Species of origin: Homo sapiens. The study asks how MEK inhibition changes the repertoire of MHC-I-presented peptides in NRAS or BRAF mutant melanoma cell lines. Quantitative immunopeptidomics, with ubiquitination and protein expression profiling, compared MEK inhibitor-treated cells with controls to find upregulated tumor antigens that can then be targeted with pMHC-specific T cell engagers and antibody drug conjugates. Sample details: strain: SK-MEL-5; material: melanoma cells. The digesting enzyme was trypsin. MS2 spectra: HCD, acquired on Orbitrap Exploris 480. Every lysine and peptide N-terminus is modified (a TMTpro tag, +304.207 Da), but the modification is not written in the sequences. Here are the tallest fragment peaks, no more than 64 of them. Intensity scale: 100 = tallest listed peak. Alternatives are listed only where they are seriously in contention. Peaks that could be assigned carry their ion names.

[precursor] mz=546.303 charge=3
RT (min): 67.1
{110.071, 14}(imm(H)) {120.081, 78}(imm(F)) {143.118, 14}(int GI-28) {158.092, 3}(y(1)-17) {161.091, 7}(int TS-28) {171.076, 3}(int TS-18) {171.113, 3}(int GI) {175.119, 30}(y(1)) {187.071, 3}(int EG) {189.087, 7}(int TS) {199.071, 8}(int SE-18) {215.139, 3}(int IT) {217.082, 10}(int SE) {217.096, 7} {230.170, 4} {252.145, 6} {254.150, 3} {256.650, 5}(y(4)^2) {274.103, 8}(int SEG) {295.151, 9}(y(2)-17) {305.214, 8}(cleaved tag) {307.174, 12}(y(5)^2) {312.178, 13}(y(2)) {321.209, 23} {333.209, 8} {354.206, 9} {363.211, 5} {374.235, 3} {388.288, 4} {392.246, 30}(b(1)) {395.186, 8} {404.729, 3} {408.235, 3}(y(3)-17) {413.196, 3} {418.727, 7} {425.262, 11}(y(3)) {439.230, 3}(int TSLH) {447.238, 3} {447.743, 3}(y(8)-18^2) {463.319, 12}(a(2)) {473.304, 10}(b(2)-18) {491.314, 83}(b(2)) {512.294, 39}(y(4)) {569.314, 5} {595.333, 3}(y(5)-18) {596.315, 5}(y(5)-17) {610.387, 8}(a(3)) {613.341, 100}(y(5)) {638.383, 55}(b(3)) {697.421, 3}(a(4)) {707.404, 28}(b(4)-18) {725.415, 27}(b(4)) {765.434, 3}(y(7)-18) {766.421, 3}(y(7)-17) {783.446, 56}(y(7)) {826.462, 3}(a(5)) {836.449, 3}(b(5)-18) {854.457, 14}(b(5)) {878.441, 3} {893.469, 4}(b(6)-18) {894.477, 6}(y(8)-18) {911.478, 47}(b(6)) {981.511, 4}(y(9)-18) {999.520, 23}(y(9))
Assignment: SVFSEGITSLHR
Estimated probability: 99%
Elemental formula: C66[13C]7H118N18[15N]2O22; Matched intensity: 89%; Bonds covered: 11 of 11; Protein match: Formin-1 (FMN1, Q68DA7); Residues: 1148-1159; Protein's organism: Homo sapiens; Measured neutral mass: 1635.887 Da; Stretches of unproven order: none